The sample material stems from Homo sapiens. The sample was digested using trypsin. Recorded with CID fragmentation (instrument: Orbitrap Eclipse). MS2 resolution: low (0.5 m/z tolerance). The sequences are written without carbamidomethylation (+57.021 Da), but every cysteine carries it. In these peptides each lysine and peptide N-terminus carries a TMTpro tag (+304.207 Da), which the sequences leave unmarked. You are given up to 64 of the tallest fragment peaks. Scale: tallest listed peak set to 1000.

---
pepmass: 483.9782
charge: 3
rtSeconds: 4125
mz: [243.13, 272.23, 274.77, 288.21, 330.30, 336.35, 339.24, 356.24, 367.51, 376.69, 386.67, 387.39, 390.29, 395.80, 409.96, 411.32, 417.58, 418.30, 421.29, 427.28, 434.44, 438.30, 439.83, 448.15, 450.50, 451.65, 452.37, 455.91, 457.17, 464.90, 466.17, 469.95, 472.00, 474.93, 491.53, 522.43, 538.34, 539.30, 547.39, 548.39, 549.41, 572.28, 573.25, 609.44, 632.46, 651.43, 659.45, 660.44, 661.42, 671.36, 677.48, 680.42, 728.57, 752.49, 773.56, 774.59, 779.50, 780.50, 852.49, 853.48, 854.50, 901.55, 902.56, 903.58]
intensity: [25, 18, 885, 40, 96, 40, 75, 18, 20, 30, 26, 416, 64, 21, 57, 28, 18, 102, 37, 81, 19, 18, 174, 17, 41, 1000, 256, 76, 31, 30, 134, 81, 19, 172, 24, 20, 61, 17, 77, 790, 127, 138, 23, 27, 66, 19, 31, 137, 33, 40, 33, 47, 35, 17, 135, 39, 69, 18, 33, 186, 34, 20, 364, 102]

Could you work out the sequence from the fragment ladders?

The 3+ precursor at m/z 483.9782 corresponds to a neutral mass of 1448.913 Da.

For the b series, read from the N-terminus and start from a proton (1.007):
b1 418.30: +417.29 = L/I with the terminal +304.21
b2 547.39: +129.09 = E
b3 660.44: +113.05 = L/I
b4 773.56: +113.12 = L/I
b5 902.56: +129.00 = E
Step from the last b ion to MH+ less water: 529.35 = possibly K(+304.21) + P (order not shown)

Combined: LELLE<gap 529.35>. These steps give only the mass of each gap. Read L as L or I.

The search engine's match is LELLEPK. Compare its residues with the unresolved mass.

529.35: PK(+304.21), 529.355 by calculation
The whole peptide comes to 1448.910 Da, against 1448.913 measured.

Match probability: 0.99
Peak assignments: y2++ 274.77, y3++ 339.24, b4++ 387.39, a1 390.29, y4++ 395.80, b1 418.30, b5++ 451.65, b2 547.39, y2 548.39, y2 13C 549.41, a3 632.46, y3-H2O 659.45, b3 660.44, b3 13C 661.42, y3 677.48, b4 773.56, b4 13C 774.59, b5 902.56